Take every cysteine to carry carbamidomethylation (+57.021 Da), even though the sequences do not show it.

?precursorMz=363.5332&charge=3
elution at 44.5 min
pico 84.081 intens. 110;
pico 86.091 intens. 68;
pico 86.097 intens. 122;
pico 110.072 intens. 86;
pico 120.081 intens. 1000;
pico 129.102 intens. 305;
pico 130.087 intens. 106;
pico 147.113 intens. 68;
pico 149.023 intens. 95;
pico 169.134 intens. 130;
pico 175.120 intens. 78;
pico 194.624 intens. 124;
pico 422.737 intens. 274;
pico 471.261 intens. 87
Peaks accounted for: immonium L/I (86.097) | immonium F (120.081) | y1 (175.120) | y3++ (194.624) | y7++ (422.737) | y8++ (471.261)
Putative peptide: FPVEIDGRR
Certainty: 99%
Not ruled out: none close
Calculated monoisotopic mass: 1087.5774 Da
Precursor mass error: +0.3 ppm
Bonds covered: 4 of 8
Precursor neutral mass: 1087.578 Da
Residues the ladder does not order: V3-D6, G7-R8

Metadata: Organism of origin: Microbacterium sp. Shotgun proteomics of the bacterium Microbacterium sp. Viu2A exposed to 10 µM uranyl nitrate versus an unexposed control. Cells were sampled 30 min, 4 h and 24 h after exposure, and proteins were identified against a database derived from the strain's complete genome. Experimental condition: strain: Viu2A. Protease for the digest: trypsin. Data acquired on Q Exactive HF.